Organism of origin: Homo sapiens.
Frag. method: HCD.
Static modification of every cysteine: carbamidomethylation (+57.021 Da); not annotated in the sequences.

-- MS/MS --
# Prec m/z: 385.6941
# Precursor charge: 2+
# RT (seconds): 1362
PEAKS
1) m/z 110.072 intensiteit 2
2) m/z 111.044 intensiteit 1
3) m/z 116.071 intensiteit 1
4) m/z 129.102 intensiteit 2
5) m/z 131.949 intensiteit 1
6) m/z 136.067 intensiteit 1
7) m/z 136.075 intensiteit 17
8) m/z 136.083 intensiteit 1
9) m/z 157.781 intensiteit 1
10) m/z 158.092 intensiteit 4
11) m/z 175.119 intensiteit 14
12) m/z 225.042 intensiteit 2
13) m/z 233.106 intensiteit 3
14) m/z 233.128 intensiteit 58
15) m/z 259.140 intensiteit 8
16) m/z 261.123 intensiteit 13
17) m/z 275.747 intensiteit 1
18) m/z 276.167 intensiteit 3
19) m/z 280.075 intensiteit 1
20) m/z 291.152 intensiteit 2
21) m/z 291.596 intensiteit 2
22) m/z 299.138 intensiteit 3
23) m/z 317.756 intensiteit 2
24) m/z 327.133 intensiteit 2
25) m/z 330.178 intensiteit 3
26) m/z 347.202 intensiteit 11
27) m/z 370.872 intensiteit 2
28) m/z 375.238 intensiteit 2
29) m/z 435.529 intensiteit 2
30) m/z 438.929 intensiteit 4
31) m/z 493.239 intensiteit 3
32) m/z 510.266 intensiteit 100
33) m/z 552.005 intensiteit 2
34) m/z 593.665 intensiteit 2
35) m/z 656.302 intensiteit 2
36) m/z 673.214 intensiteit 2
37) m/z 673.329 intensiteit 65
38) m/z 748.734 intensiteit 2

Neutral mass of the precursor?
769.374 Da, which is the difference m/z − 1.00728 multiplied by 2.

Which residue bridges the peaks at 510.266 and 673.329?
The step is 163.063; tyrosine (Y) has residue mass 163.063 and matches it.

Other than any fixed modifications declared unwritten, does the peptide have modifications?
No modifications to list.

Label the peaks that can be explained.
175.119  y1
276.167  y2
347.202  y3
510.266  y4
673.329  y5
261.123  b2
158.092  y1-NH3
259.140  y2-NH3
330.178  y3-NH3
493.239  y4-NH3
656.302  y5-NH3
233.128  a2
299.138  int YY-CO
327.133  int YY
136.075  immonium Y

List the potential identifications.
PYYATR
Reliability: very strong, 99%
Alternative assignments: none in contention

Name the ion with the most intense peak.
The signal at m/z 510.266 corresponds to y4, namely the last 4 residues (YATR), charge 1+.

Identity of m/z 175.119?
The ion y1 gives the peak at m/z 175.119; it corresponds to the last residue (R), charge 1+.

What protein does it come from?
Tyrosine-protein phosphatase non-receptor type 6 (PTPN6, P29350), residues 212 to 217.

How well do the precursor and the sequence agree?
By calculation the m/z is 385.6952, which means an error of -2.9 ppm.